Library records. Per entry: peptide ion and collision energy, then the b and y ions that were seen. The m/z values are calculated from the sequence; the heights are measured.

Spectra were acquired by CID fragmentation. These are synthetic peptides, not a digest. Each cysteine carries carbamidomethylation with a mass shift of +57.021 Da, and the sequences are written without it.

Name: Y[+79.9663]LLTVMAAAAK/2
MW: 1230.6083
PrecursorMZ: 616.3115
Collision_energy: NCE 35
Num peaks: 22
216.1343 11 y5^2
218.1499 4 y2
289.1870 6 y3
331.1887 1 y7^2
357.1210 72 b2
360.2242 8 y4
431.2613 15 y5
438.2546 2 y9^2
470.2051 41 b3
494.7966 5 y10^2
562.3018 100 y6
571.2527 34 b4
661.3702 41 y7
670.3212 32 b5
762.4178 77 y8
801.3616 10 b6
872.3987 6 b7
875.5019 47 y9
943.4359 8 b8
988.5859 2 y10
1014.4730 9 b9
1085.5101 8 b10

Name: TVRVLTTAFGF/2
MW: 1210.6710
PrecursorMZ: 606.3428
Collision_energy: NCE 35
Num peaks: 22
201.1234 2 b2
223.1077 26 y2
357.2245 7 b3
370.1761 42 y3
421.7584 7 b8^2
441.2133 28 y4
456.2929 6 b4
495.2926 42 b9^2
506.2847 11 y9^2
523.8033 100 b10^2
542.2609 21 y5
555.8190 2 y10^2
569.3770 46 b5
643.3086 32 y6
670.4246 25 b6
756.3926 5 y7
771.4723 28 b7
842.5094 86 b8
855.4611 8 y8
989.5778 75 b9
1011.5622 6 y9
1046.5994 24 b10

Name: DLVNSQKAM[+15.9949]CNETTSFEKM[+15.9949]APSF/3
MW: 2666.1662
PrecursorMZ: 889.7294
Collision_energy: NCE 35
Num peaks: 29
350.1711 13 y3
421.2082 1 y4
657.3203 1 b6
695.8134 1 y12^2
696.3385 5 y6
703.8056 4 b12^2
754.3294 3 b13^2
785.4152 1 b7
804.8533 3 b14^2
825.3811 7 y7
832.8502 4 y14^2
848.3693 3 b15^2
856.4523 2 b8
941.8864 2 y16^2
972.4495 5 y8
986.4247 6 b17^2
1003.4877 2 b9
1005.9339 3 y17^2
1050.4723 3 b18^2
1059.4816 4 y9
1113.4792 13 y19^2
1123.9900 10 b19^2
1159.5085 100 b20^2
1160.5293 60 y10
1163.5183 10 b10
1170.5007 5 y20^2
1220.0349 2 y21^2
1251.5509 4 b22^2
1261.5769 2 y11